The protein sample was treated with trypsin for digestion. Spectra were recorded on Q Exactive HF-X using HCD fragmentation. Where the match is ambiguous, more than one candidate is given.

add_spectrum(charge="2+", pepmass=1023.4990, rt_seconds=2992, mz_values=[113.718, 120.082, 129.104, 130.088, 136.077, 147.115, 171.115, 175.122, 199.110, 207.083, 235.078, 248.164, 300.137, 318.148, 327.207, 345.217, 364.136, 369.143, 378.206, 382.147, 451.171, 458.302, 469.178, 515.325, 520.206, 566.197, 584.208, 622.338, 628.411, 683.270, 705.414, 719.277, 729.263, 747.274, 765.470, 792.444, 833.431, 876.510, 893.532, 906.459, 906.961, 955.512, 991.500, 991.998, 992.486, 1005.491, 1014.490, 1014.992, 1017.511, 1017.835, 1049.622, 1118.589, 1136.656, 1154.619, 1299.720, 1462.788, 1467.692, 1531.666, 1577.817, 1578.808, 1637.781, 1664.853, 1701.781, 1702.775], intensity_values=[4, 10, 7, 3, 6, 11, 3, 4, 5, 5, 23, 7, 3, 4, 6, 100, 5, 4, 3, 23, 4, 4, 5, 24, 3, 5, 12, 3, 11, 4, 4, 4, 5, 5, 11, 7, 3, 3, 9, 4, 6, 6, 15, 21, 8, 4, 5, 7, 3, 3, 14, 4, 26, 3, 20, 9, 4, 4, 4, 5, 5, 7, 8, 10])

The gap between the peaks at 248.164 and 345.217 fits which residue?
A gap of 97.053 fits proline (P), residue mass 97.053.

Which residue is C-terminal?
Lysine, written K.

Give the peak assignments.
120.082: imm. F
129.104: y1-H2O
130.088: y1-NH3
136.077: imm. Y
147.115: y1
171.115: internal IG
199.110: internal PT
207.083: a2
235.078: b2
248.164: y2
318.148: b3-CH4SO
327.207: y3-H2O
345.217: y3
364.136: b3-H2O
382.147: b3
451.171: b4-H2O
458.302: y4
469.178: b4
515.325: y5
566.197: b5-H2O
584.208: b5
628.411: y6
719.277: a6
729.263: b6-H2O
747.274: b6
765.470: y7
876.510: y8-NH3
893.532: y8
906.459: y16++
906.961: y16++ 13C
991.500: parent-CH4SO++
991.998: parent-CH4SO++ 13C
1014.490: parent-H2O++
1014.992: parent-NH3++
1049.622: y10
1136.656: y11
1299.720: y12
1462.788: y13
1531.666: b13
1577.817: y14
1578.808: y14 13C
1637.781: b15-CH4SO
1664.853: y15
1701.781: b15
1702.775: b15 13C

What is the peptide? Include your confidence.
1) M(ox)SFSDYYSGVQHIGIPTK, probability 0.99

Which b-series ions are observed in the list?
b2, b3, b4, b5, b6, b13 and b15.

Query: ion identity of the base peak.
Identity of m/z 345.217: y3 - the last 3 residues (PTK), charge 1+.